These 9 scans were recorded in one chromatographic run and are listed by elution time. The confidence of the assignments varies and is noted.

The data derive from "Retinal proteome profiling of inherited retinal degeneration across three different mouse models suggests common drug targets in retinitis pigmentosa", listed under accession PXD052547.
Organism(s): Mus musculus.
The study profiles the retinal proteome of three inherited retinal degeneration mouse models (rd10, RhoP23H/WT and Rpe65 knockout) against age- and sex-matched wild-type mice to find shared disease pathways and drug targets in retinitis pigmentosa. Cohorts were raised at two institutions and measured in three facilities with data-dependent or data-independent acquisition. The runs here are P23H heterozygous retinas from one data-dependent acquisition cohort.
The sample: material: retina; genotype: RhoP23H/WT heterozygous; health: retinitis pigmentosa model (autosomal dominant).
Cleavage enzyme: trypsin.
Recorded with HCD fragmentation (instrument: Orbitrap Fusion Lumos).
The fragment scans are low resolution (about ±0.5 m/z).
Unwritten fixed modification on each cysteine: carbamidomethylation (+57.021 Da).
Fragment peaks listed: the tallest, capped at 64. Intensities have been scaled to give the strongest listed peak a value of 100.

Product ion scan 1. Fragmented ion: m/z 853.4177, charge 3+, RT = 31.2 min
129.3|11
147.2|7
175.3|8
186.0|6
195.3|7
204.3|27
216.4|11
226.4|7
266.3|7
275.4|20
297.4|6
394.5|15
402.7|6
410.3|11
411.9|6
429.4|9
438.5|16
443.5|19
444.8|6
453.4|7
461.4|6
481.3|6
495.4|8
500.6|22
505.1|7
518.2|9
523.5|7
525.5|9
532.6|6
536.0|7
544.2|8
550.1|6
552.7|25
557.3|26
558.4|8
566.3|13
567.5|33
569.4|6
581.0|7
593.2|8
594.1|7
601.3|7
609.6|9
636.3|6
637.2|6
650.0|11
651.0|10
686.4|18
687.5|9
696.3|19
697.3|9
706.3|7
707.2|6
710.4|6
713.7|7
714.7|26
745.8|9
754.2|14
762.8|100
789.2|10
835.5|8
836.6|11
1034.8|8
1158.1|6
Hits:
1. NEGHEEKPLPPAQSQTQEGGPAAGK picked at isotope +1	fairly confident
Assigned peaks: y1-H2O 129.3, y1 147.2, y2 204.3, a2 216.4, b2-H2O 226.4, y3 275.4, a4 410.3, b4 438.5, y5 443.5, b8++ 461.4, y6 500.6, b9++ 518.2, y12++ or b10++ 566.3, b5 567.5, y8 686.4, y8 iso1 687.5, b6 696.3, b6 iso1 697.3, b13++ 714.7, y16++ 762.8, b9 1034.8

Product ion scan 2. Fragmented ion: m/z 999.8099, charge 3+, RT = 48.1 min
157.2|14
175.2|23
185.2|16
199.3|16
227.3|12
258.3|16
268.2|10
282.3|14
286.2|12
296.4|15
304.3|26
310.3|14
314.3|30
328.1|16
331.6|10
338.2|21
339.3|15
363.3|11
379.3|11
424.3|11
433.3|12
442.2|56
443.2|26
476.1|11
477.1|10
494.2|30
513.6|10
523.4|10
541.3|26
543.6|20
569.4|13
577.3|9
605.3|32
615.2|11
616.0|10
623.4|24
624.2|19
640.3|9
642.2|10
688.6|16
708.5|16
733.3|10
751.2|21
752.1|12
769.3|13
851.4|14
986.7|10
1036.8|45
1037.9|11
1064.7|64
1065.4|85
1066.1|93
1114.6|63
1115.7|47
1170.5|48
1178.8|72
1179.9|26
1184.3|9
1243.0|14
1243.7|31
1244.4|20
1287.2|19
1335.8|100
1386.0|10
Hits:
1. EPTPSEQVGPEGSGSAAGESRPILTEEER picked at isotope +1	leaning
2. EPTPSEQ[+0.9840]VGPEGSGSAAGESRPILTEEER	doubtful
Assigned peaks (first sequence): y1-H2O 157.2, y1 175.2, a2 199.3, b2 227.3, y2-H2O 286.2, y2 304.3, b3 328.1, y3 433.3, b5-H2O or y8++ 494.2, b6-H2O 623.4, y12++ 708.5, b7 769.3, y16++ or b8-NH3 851.4, y8 986.7, y20++ 1036.8, y21++ 1065.4, y22++ 1114.6, y23++ 1178.8, y24++ 1243.0, y27++ 1386.0

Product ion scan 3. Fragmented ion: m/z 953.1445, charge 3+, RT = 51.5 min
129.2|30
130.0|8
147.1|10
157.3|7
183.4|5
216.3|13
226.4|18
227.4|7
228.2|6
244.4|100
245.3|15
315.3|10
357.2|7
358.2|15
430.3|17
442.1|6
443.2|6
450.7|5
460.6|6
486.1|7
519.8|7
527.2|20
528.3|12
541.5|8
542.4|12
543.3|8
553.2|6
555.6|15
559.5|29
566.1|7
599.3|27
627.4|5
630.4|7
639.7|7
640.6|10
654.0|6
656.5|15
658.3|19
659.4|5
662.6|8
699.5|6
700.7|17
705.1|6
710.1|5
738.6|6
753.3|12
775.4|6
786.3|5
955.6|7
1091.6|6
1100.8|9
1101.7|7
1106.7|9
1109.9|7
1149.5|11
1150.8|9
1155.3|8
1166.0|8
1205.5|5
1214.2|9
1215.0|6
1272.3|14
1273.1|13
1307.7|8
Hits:
1. VSKDEVQNEGTAAESDSPLKEDGLLPK picked at isotope +1	leaning
2. VSKDEVQN[+0.9840]EGTAAESDSPLKEDGLLPK	doubtful
Assigned peaks (first sequence): y1-H2O 129.2, y1 147.1, y2 244.4, b3 315.3, y3 357.2, b4 430.3, y5 527.2, b5-H2O 541.5, b5-NH3 542.4, y10++ 555.6, b5 559.5, y11++ 599.3, y12++ or b13-H2O++ 656.5, b6 658.3, b6 iso1 659.4, b7 786.3, y10 1109.9, y22++ 1149.5, y23++ 1214.2

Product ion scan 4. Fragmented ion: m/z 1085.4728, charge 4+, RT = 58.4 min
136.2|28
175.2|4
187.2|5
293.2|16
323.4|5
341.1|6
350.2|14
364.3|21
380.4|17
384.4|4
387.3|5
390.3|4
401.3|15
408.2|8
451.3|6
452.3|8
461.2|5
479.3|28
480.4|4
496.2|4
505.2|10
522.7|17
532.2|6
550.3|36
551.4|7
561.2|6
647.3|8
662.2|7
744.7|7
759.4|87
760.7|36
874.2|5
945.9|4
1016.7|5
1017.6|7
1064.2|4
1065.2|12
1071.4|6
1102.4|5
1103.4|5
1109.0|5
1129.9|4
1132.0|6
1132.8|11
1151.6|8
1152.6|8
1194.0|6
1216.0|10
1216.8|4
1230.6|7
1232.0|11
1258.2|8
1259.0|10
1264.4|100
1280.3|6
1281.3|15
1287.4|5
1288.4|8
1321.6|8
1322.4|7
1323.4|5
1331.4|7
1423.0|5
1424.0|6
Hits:
1. ADYEAPPQEAGVQCSCQHHAVWEEAQETLAADPTCPER picked at isotope +1	leaning
Assigned peaks: Imm-Y 136.2, y1 175.2, b2 187.2, b3 350.2, y6++ 380.4, y3 401.3, b4-H2O 461.2, b4 479.3, b4 iso1 480.4, b5-H2O 532.2, b5 550.3, b5 iso1 551.4, y4 561.2, b6 647.3, y5 662.2, y6 759.4, y11 1230.6, y22++ 1288.4

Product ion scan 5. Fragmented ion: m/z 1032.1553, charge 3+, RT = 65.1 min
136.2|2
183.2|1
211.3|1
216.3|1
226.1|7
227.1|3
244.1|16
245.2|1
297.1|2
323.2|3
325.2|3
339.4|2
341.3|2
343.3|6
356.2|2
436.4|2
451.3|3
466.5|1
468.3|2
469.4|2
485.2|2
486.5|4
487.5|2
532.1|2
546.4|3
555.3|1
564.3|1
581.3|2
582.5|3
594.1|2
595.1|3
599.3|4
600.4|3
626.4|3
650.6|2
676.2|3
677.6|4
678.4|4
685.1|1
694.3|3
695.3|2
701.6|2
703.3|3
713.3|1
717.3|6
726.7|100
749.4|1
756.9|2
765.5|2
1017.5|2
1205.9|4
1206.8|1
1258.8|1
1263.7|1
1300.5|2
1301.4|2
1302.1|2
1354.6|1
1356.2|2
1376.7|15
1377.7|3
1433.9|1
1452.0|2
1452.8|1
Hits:
1. ENVPEDSRPSTGYPLPPQIFN[+0.9840]ECQYR	leaning
2. ENVPEDSRPSTGYPLPPQ[+0.9840]IFNECQYR	doubtful
Assigned peaks (first sequence): b2-H2O 226.1, b2 244.1, b3-H2O 325.2, b3 343.3, y4 626.4, y10++ 678.4, y11++ 726.7, y23++ 1376.7, b25-H2O++ 1452.0

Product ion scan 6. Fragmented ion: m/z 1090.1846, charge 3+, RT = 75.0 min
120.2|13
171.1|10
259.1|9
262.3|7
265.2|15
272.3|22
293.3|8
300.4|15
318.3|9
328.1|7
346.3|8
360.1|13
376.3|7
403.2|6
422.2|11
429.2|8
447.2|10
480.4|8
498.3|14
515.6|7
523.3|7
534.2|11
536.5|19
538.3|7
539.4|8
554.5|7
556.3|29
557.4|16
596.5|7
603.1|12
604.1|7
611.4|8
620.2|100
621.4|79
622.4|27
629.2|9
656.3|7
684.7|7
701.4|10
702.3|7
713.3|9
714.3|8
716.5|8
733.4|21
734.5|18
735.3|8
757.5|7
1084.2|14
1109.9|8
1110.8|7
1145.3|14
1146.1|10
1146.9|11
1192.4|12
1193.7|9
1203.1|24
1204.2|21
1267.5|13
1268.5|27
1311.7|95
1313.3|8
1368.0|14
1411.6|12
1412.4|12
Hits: unassigned

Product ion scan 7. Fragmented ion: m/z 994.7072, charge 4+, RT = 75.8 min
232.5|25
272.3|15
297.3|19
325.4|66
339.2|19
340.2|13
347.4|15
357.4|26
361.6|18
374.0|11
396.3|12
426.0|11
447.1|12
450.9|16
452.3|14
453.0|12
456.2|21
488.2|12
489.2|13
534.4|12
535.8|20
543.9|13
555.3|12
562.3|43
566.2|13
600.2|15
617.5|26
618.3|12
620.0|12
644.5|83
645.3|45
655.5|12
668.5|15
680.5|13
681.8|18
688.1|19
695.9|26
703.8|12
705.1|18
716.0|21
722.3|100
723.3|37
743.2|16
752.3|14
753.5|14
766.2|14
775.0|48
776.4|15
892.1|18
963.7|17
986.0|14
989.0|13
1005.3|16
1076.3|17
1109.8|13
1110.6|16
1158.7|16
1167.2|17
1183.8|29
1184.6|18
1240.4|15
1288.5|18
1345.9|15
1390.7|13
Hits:
1. GLVPLHWADDDGNPTEQYPLNPN[+0.9840]GSPGGIAGICSQDGR	leaning
2. GLVPLHWADDDGNPTEQYPLN[+0.9840]PNGSPGGIAGICSQDGR	doubtful
3. GLVPLHWADDDGNPTEQYPLNPNGSPGGIAGICSQDGR picked at isotope +1	doubtful
Assigned peaks (first sequence): y3 347.4, y8++ 447.1, y5 562.3, b6 617.5, y13++ 644.5, y14++ 688.1, b13++ 695.9, y6 722.3, y6 iso1 723.3, y9 963.7, b18++ 1005.3, b21++ 1167.2, b13 1390.7

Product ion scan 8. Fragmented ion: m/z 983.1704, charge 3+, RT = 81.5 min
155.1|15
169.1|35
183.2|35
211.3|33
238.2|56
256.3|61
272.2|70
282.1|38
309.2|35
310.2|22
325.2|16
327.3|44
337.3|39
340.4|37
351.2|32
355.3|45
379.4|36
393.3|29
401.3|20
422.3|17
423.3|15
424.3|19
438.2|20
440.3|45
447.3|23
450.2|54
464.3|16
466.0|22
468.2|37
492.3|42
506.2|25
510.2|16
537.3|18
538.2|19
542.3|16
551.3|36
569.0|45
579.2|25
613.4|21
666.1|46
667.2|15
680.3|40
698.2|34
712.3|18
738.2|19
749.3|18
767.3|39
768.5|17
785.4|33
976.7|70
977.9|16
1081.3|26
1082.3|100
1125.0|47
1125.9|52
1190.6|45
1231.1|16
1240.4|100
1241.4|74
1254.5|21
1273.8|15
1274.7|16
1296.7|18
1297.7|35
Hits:
1. GPTVLTESPLPALPASAATFLMDQHEPR picked at isotope +1	leaning
2. GPTVLTESPLPALPASAATFLMDQ[+0.9840]HEPR	doubtful
Assigned peaks (first sequence): b2 155.1, b3 256.3, y2 272.2, b4 355.3, b8++ 393.3, y3 401.3, b5 468.2, y4 538.2, b6-H2O 551.3, y5 666.1, y5 iso1 667.2, b7-H2O 680.3, b8 785.4, y18++ 976.7, y21++ 1125.0, y23-H2O++ 1231.1, y23++ 1240.4, b25++ or y10 1273.8, y24++ 1296.7

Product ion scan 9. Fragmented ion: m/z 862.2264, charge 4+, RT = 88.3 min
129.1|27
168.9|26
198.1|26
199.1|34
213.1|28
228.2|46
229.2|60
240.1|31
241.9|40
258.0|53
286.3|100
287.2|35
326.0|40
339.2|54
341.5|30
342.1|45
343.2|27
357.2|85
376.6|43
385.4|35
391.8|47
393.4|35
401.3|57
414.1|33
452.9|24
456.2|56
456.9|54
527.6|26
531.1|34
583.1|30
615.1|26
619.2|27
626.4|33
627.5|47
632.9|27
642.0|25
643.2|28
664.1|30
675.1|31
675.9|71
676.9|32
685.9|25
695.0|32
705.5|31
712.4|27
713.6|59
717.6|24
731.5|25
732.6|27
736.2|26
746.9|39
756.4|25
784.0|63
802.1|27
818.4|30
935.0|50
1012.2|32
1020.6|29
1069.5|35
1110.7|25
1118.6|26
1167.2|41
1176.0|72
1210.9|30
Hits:
1. IDGVEQLNNILVIGMTNRPDLIDEALLRPGR picked at isotope +1	leaning
2. IDGVEQ[+0.9840]LNNILVIGMTNRPDLIDEALLRPGR	doubtful
Assigned peaks (first sequence): b2 229.2, b3 286.3, b4 385.4, y21+++ 784.0, y19++ 1069.5, y20++ 1118.6